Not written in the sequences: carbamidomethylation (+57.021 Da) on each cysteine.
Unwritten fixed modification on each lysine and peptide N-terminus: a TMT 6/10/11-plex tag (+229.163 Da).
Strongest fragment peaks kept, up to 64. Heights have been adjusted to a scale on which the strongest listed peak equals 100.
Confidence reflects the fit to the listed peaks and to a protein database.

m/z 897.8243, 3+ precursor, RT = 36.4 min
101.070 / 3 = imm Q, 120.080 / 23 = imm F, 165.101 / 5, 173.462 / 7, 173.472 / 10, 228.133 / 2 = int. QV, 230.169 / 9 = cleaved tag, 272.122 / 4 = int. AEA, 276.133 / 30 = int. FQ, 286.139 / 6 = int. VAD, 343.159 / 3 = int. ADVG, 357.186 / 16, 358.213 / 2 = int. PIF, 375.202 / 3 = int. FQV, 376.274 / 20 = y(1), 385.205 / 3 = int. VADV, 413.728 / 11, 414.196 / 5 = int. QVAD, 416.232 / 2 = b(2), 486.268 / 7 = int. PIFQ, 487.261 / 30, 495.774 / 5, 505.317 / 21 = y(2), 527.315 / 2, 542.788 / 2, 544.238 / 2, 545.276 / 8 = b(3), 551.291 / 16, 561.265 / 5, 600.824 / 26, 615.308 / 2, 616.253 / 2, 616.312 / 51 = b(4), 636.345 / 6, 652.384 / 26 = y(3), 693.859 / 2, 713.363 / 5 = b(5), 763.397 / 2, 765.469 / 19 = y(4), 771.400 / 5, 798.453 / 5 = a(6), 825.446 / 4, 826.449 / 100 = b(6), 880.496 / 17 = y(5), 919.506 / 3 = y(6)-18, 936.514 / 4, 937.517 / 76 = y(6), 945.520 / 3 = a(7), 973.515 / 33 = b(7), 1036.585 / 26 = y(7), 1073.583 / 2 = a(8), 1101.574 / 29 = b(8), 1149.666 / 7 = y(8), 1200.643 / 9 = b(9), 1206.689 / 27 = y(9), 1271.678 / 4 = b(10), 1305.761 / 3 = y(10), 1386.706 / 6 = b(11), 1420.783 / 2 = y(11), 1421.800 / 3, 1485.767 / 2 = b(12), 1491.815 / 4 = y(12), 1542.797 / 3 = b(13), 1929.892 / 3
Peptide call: DAEAPIFQVADVGLVGDLFEK
Assignment confidence: 99%
Competing matches: none
Modifications: only the fixed ones
Elemental formula: C118[13C]8H197N25[15N]2O37
Theoretical neutral mass: 2690.4573 Da
Share of listed intensity explained: 78%
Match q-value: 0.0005
Source protein: Probable electron transfer flavoprotein subunit alpha (CTHT_0034170, G0S648)
Protein positions: 320-340
Organism: Chaetomium thermophilum
Neutral mass: 2690.451 Da
Stretches of unproven order: D1-A2

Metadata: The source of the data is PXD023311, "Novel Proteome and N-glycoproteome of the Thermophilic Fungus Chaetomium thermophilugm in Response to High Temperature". Taxon: Thermochaetoides thermophila. Protease: trypsin. Spectra were recorded on Q Exactive Plus using HCD fragmentation.